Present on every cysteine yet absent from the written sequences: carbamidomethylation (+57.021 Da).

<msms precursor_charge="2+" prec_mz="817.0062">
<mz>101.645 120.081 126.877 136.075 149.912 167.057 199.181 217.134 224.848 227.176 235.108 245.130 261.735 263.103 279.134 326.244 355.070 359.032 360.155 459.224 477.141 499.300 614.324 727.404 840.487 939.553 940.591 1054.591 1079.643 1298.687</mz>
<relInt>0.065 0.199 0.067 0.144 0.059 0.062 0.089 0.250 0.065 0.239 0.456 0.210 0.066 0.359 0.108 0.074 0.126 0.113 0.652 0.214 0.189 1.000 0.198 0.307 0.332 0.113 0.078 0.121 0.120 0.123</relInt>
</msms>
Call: LLVLDPTLLVGGLGPR
P(correct): 90%
Close rivals: none
Mods: none
Theoretical neutral mass: 1631.9974 Da
Cleavages seen: 4 of 15
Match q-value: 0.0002
Measured neutral mass: 1631.998 Da
Fragment assignments: y5+ = 499.30, y11+ = 1079.64, b2+ = 227.18, b3+ = 326.24, a2+ = 199.18

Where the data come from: Proteins were proteolysed with trypsin. Which instrument? Orbitrap Fusion. Multiply charged fragments may be listed at their singly charged m/z, since the data were charge-deconvoluted.